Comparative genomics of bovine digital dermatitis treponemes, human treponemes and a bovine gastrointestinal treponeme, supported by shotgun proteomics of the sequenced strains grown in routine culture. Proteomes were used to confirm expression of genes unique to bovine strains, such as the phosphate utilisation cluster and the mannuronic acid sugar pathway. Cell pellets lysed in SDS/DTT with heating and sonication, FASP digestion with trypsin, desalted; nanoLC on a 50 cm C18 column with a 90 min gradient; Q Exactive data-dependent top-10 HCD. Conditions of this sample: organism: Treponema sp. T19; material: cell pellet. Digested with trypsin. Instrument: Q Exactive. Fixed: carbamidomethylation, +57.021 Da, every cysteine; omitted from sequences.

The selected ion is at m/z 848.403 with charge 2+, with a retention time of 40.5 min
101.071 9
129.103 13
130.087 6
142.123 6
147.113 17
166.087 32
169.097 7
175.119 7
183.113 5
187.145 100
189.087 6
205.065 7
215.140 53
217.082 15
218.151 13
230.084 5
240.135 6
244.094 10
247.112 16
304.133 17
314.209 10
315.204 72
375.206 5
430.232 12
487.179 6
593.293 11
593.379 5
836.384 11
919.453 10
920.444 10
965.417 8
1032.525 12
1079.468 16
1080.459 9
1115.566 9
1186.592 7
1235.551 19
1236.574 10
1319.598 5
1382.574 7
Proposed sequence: TIVM(ox)GVNENEYDPAK, probability 99%
PTMs: oxidation on M4
Chemical formula: C72H114N18O27S
Bond coverage: 11 of 14
From protein: Glyceraldehyde-3-phosphate dehydrogenase (HMPREF9195_01187, A0AA87NQA6)
Position in protein: 140-154
Neutral mass: 1694.791 Da
Order taken from the database: T1-I2, G5-V6, N9-E10
Ions assigned:
129.103 → y1-H2O
130.087 → y1-NH3
147.113 → y1
169.097 → internal PA
187.145 → a2
205.065 → internal M(ox)G
215.140 → b2
218.151 → y2
244.094 → internal NE
247.112 → internal VM(ox)
304.133 → internal VM(ox)G
314.209 → b3
315.204 → y3
430.232 → y4
487.179 → internal NENE
593.293 → y5
836.384 → y7
965.417 → y8
1079.468 → y9
1235.551 → y11